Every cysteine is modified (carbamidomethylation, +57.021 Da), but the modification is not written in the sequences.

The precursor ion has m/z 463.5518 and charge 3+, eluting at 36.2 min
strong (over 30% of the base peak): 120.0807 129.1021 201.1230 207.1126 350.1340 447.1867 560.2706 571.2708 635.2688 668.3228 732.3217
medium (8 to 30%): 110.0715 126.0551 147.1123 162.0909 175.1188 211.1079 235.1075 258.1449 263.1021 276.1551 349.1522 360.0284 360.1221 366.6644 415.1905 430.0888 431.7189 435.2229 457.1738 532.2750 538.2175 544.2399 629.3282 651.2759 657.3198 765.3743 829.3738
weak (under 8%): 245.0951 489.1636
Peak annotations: y1 147.1123, y2 276.1551, y4 538.2175, y5 635.2688, y6 732.3217, y6²⁺ 366.6644, y7 829.3738, y7²⁺ 415.1905, b2 235.1075, b3 350.1340, b5 560.2706, b6 657.3198, y1-H2O 129.1021, y2-H2O 258.1449, y5-CH4SO 571.2708, y6-CH4SO 668.3228, y7-CH4SO 765.3743, a2 207.1126, a5 532.2750, a6 629.3282, internal PM(ox) 245.0951, internal FD 263.1021, internal PM(ox)D 360.1221, internal PPM(ox)D 457.1738, internal PM(ox)DE 489.1636, internal PPPPM(ox)D 651.2759, Imm-F 120.0807
Suggested sequence: SFDIPPPPM(ox)DEK 98%
Modifications: oxidation on M9 | Monoisotopic mass: 1387.6330 Da | Mass error: +0.4 ppm | Explained intensity: 80% | Backbone bonds with an ion: 8 of 11 | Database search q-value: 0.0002 | Taxon: Homo sapiens

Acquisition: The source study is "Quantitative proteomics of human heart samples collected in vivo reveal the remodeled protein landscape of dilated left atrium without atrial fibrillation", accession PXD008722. The origin of the sample is Homo sapiens. Experimental condition: material: right atrium biopsy; clinical group: mitral valve regurgitation; fraction: 12. Digest: trypsin. Instrument: Q Exactive, HCD.